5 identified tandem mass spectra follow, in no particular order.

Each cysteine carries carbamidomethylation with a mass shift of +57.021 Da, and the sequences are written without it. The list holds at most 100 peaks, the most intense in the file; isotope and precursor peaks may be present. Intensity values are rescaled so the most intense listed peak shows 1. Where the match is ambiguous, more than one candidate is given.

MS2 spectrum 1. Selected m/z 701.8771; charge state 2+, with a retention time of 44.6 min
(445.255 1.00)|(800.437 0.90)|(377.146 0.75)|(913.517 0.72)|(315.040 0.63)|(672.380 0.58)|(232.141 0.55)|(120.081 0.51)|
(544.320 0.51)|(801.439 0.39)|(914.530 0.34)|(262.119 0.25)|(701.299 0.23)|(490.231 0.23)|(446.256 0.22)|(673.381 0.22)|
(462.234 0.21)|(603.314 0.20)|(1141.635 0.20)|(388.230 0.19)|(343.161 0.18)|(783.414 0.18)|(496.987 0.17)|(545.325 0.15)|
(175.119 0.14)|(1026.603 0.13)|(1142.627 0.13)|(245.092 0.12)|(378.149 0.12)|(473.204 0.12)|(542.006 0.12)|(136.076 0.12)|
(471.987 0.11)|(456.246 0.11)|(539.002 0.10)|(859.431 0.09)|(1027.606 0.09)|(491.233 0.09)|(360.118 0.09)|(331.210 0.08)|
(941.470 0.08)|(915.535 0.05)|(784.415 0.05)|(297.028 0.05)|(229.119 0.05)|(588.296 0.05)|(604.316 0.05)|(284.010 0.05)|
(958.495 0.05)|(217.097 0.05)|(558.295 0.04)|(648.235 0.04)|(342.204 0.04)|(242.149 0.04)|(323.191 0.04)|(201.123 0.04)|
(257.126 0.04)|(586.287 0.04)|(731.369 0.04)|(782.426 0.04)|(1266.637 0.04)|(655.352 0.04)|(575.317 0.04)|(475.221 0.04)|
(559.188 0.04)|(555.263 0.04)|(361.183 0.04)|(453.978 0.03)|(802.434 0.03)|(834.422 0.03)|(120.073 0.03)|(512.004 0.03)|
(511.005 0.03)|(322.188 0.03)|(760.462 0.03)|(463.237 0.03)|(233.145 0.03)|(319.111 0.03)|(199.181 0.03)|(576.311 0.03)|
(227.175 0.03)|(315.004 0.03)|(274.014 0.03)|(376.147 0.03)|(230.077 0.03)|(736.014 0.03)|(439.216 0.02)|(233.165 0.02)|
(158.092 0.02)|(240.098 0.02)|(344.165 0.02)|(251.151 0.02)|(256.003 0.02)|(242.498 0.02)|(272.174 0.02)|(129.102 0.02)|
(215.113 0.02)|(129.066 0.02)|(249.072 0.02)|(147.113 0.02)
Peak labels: 175.12 [y1], 232.14 [y2], 331.21 [y3], 388.23 [y4], 445.26 [y5], 544.32 [y6], 672.38 [y7], 800.44 [y8], 913.52 [y9], 1026.60 [y10], 1141.64 [y11], 262.12 [b2], 377.15 [b3], 490.23 [b4], 603.31 [b5], 731.37 [b6], 859.43 [b7], 958.50 [b8], 158.09 [y1-NH3], 215.11 [y2-NH3], 655.35 [y7-NH3], 783.41 [y8-NH3], 245.09 [b2-NH3], 360.12 [b3-NH3], 473.20 [b4-NH3], 586.29 [b5-NH3], 941.47 [b8-NH3], 462.23 [a4], 575.32 [a5], 199.18 [LL-CO internal], 201.12 [DL-CO internal], 227.18 [LL internal], 229.12 [DL internal], 230.08 [ND internal], 242.15 [LQ internal], 257.13 [QQ internal], 342.20 [DLL internal], 343.16 [NDL internal], 456.25 [NDLL internal], 120.08 [imm. F], 233.15 [y2 M+1], 344.17 [NDL internal M+1], 378.15 [b3 M+1], 446.26 [y5 M+1], 463.24 [a4 M+1], 491.23 [b4 M+1], 545.33 [y6 M+1], 604.32 [b5 M+1], 673.38 [y7 M+1], 784.42 [y8-NH3 M+1], 801.44 [y8 M+1], 1027.61 [y10 M+1]
Ranking: {"FNDLLQQVGGVGR": "99%"}
Theoretical neutral mass: 1401.7365 Da; Source protein: Solute carrier family 22 member 6 (SLC22A6, Q4U2R8)

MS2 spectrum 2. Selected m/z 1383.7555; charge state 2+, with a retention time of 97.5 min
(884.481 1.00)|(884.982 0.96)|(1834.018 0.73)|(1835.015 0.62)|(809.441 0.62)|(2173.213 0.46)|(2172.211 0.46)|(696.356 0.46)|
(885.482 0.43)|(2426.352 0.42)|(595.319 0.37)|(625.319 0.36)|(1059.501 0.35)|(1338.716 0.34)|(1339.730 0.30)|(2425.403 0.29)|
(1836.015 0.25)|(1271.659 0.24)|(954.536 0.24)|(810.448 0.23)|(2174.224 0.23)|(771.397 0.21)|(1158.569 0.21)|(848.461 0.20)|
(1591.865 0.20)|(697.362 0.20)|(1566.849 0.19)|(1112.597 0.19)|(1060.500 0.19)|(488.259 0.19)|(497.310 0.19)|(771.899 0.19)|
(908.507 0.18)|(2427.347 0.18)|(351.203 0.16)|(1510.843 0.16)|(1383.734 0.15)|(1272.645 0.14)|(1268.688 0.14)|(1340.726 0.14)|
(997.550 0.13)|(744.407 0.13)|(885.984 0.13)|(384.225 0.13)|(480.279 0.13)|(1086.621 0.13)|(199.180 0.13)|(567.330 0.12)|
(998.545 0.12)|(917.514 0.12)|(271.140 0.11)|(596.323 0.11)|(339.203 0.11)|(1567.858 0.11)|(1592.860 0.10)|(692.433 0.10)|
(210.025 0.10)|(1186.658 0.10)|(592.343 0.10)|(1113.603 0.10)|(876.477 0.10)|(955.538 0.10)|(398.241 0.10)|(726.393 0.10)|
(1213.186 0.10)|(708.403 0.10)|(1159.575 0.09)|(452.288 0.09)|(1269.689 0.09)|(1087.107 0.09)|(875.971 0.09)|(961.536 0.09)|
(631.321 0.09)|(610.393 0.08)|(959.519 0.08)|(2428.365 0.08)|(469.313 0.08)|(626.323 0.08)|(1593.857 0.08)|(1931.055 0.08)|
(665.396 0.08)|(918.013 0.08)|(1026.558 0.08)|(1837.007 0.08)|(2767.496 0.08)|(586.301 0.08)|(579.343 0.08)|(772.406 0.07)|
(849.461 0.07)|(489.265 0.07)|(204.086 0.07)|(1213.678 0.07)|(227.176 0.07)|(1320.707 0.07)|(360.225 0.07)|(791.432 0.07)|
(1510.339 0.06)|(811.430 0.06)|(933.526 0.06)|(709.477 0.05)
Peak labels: 360.23 [y4], 954.54 [y12], 1112.60 [y14], 1268.69 [y16], 1566.85 [y20], 1834.02 [y23], 917.51 [y23²⁺], 2172.21 [y27], 1086.62 [y27²⁺], 2425.40 [y30], 1213.19 [y30²⁺], 595.32 [b8], 933.53 [b12], 908.51 [y23-H2O²⁺], 339.20 [PGAI internal], 351.20 [PGVP internal], 596.32 [b8 M+1], 918.01 [y23²⁺ M+1], 955.54 [y12 M+1], 1113.60 [y14 M+1], 1213.68 [y30²⁺ M+1], 1269.69 [y16 M+1], 1567.86 [y20 M+1], 1835.02 [y23 M+1], 1836.02 [y23 M+2], 1837.01 [y23 M+3], 2173.21 [y27 M+1], 2174.22 [y27 M+2]
Ranking: {"GGAGVPGVPGAIPGIGGIAGVGTPAAAAAAAAAAK": "90%"}
Theoretical neutral mass: 2765.5188 Da; Source protein: Elastin (ELN, P15502)

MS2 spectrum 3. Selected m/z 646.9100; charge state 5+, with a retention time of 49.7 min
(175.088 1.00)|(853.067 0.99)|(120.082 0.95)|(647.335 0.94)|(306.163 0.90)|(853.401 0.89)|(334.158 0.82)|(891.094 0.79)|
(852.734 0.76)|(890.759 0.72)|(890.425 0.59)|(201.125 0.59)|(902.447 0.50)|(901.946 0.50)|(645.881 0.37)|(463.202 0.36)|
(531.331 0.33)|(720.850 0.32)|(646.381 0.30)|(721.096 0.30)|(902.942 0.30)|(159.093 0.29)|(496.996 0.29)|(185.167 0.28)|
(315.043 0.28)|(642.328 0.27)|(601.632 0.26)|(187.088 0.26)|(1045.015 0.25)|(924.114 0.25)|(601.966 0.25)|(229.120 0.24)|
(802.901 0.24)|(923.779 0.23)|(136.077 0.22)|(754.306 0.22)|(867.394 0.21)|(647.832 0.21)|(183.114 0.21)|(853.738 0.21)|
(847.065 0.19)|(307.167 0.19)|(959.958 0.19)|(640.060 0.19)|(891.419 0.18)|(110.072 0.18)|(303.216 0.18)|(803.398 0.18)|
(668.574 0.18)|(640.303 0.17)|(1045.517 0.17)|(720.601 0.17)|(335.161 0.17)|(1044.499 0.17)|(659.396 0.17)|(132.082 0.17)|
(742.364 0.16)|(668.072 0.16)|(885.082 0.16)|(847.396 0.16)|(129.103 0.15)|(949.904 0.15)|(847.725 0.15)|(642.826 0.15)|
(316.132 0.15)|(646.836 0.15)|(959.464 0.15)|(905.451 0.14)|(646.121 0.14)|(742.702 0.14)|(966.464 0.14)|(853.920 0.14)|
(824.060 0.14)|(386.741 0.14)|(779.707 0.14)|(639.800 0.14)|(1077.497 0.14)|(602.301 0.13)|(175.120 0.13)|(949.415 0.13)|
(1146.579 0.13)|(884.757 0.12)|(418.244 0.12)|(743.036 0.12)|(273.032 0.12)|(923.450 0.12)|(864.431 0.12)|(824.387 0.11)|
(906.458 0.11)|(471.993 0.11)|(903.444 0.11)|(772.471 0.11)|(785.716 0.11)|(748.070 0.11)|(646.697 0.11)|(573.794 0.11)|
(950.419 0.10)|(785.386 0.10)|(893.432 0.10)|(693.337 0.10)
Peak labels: 772.47 [y6], 386.74 [y6²⁺], 1146.58 [y10], 573.79 [y10²⁺], 642.33 [y11²⁺], 802.90 [y14²⁺], 901.95 [y16²⁺], 601.63 [y16³⁺], 959.46 [y17²⁺], 1044.50 [y19²⁺], 742.36 [y20³⁺], 785.39 [y21³⁺], 852.73 [y23³⁺], 890.43 [y24³⁺], 923.45 [y25³⁺], 966.46 [y26³⁺], 334.16 [b2], 463.20 [b3], 893.43 [y16-NH3²⁺], 306.16 [a2], 110.07 [imm. H], 120.08 [imm. F], 136.08 [imm. Y], 159.09 [imm. W], 307.17 [a2 M+1], 335.16 [b2 M+1], 601.97 [y16³⁺ M+1], 602.30 [y16³⁺ M+2], 642.83 [y11²⁺ M+1], 742.70 [y20³⁺ M+1], 743.04 [y20³⁺ M+2], 785.72 [y21³⁺ M+1], 803.40 [y14²⁺ M+1], 853.07 [y23³⁺ M+1], 853.40 [y23³⁺ M+2], 853.74 [y23³⁺ M+3], 890.76 [y24³⁺ M+1], 891.09 [y24³⁺ M+2], 902.45 [y16²⁺ M+1], 902.94 [y16²⁺ M+2], 903.44 [y16²⁺ M+3], 923.78 [y25³⁺ M+1], 924.11 [y25³⁺ M+2], 959.96 [y17²⁺ M+1]
Ranking: {"FWEVISDEHGIDPTGTYHGDSDLQ[+0.9840]LERI": "90%"}
Theoretical neutral mass: 3229.4840 Da

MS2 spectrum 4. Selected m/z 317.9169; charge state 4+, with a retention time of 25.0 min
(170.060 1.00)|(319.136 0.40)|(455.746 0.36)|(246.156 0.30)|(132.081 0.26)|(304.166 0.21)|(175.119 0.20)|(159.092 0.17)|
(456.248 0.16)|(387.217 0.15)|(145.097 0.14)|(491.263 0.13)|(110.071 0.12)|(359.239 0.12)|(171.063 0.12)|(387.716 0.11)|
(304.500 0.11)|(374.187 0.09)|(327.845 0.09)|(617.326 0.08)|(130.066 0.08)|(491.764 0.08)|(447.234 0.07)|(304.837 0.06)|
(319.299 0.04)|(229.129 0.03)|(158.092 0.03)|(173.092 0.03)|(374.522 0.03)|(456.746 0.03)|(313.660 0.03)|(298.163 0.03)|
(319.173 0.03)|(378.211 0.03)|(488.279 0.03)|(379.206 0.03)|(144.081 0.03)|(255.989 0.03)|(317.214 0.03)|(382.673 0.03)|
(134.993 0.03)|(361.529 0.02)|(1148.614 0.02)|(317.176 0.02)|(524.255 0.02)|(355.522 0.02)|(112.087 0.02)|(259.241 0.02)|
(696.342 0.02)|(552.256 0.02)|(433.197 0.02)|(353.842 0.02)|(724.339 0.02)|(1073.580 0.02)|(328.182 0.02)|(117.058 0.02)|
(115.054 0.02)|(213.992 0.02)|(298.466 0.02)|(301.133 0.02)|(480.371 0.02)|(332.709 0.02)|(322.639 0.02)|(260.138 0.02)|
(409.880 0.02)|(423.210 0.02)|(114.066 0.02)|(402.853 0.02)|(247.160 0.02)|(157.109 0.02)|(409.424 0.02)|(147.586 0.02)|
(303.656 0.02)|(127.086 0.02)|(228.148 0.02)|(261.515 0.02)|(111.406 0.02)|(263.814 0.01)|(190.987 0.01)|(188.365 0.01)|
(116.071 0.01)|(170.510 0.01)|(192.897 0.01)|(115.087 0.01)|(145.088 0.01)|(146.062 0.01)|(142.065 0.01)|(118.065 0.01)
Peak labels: 175.12 [y1], 246.16 [y2], 359.24 [y3], 488.28 [y4], 617.33 [y5], 387.22 [y6²⁺], 455.75 [y7²⁺], 304.17 [y7³⁺], 491.26 [y8²⁺], 327.85 [y8³⁺], 361.53 [y9³⁺], 157.11 [y1-H2O], 158.09 [y1-NH3], 229.13 [y2-NH3], 378.21 [y6-H2O²⁺], 447.23 [y7-NH3²⁺], 382.67 [b6-NH3²⁺], 260.14 [a2], 313.66 [p-NH3⁴⁺], 145.10 [TA-CO internal], 173.09 [TA internal], 423.21 [HRE internal], 552.26 [HREE internal], 110.07 [imm. H], 112.09 [imm. R-NH3], 159.09 [imm. W], 247.16 [y2 M+1], 304.50 [y7³⁺ M+1], 304.84 [y7³⁺ M+2], 328.18 [y8³⁺ M+1], 387.72 [y6²⁺ M+1], 456.25 [y7²⁺ M+1], 456.75 [y7²⁺ M+2], 491.76 [y8²⁺ M+1]
Ranking: {"WTAHREEIAR": "99%"}
Theoretical neutral mass: 1267.6422 Da

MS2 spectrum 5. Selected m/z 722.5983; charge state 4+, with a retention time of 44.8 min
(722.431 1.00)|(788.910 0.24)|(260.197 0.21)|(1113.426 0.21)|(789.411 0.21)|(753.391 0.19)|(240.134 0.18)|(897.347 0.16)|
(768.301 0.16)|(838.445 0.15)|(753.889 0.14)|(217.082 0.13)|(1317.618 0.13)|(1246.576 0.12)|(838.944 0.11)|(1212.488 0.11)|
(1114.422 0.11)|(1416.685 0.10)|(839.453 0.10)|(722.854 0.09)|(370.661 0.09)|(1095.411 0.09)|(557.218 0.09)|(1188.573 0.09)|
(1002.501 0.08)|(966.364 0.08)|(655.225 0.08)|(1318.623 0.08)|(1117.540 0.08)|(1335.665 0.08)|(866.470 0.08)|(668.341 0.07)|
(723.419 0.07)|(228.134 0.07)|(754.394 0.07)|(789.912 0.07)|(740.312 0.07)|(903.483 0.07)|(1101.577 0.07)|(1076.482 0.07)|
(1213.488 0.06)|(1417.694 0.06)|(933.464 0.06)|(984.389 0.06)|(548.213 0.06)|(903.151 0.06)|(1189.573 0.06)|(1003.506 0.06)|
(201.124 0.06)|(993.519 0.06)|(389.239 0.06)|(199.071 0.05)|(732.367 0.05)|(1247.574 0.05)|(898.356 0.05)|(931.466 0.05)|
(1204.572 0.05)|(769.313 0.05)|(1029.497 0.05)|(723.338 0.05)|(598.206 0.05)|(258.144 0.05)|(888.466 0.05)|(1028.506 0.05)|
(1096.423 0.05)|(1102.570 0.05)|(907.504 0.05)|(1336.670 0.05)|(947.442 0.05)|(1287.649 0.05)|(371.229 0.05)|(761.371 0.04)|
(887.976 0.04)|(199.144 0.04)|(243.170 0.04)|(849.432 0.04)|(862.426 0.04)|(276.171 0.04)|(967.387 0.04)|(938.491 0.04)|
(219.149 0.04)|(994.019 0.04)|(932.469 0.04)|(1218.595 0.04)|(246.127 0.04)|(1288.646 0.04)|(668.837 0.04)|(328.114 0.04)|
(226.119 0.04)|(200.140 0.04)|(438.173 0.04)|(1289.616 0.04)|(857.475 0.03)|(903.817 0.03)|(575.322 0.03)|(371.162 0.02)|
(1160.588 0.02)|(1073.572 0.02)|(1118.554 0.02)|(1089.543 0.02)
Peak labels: 260.20 [y2], 389.24 [y3], 575.32 [y4], 1335.67 [y10], 668.34 [y10²⁺], 753.39 [y12²⁺], 788.91 [y13²⁺], 838.45 [y14²⁺], 887.98 [y15²⁺], 438.17 [b4], 598.21 [b5], 655.23 [b6], 328.11 [b6²⁺], 768.30 [b7], 897.35 [b8], 984.39 [b9], 1113.43 [b10], 557.22 [b10²⁺], 1212.49 [b11], 243.17 [y2-NH3], 371.23 [y3-H2O], 966.36 [b9-H2O], 1095.41 [b10-H2O], 548.21 [b10-H2O²⁺], 740.31 [a7], 199.07 [ES-H2O internal], 199.14 [VV internal], 217.08 [ES internal], 228.13 [VAG internal], 240.13 [EK-H2O internal], 258.14 [EK internal], 668.84 [y10²⁺ M+1], 753.89 [y12²⁺ M+1], 754.39 [y12²⁺ M+2], 789.41 [y13²⁺ M+1], 789.91 [y13²⁺ M+2], 838.94 [y14²⁺ M+1], 839.45 [y14²⁺ M+2], 898.36 [b8 M+1], 1096.42 [b10-H2O M+1], 1114.42 [b10 M+1], 1213.49 [b11 M+1], 1336.67 [y10 M+1]
Ranking: {"GQDHCGIESEVVAGIPRTDQYWEKI": "99%"}
Theoretical neutral mass: 2886.3607 Da; Source protein: Cathepsin B (CTSB, P07858)

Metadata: Sample species: Homo sapiens. Fragmented by HCD.